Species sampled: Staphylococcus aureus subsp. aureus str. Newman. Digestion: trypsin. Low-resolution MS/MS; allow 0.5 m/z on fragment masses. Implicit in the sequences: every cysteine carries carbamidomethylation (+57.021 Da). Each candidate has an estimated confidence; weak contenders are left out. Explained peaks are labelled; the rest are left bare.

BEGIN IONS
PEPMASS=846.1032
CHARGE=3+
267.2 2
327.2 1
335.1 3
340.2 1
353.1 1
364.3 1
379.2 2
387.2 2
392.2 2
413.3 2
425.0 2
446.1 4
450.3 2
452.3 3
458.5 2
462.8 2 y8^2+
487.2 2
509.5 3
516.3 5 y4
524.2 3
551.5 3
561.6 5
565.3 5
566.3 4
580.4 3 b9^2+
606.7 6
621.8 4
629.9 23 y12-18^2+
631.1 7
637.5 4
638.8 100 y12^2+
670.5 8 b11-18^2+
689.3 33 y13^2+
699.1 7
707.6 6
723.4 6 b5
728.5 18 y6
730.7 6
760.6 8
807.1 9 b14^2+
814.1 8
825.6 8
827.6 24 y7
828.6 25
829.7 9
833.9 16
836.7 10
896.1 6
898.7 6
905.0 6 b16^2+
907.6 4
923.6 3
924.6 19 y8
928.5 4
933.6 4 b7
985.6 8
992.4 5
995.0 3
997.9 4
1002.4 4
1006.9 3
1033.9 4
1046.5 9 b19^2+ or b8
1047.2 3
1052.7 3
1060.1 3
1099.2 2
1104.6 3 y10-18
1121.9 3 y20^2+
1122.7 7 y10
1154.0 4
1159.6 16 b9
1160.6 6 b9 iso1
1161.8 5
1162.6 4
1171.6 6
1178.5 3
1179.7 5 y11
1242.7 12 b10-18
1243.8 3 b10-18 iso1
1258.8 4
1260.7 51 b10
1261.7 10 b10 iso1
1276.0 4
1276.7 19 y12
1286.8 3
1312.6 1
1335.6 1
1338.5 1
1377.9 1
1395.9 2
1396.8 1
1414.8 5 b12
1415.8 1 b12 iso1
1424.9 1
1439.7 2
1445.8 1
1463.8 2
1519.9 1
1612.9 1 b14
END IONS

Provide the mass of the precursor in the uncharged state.
(m/z − 1.00728) × 3 = 2535.288 Da.

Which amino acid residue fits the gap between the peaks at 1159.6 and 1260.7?
The gap equals 101.1 and corresponds to threonine (T), which has a residue mass of 101.0.

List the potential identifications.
{"MYYHQPLLLTPGPTPVPDAIM(ox)R(+10)": "99%"}

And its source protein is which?
Aminotransferase, class V (NWMN_1616, A0A0H3K8Z8), residues 1 to 22.

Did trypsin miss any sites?
None were missed.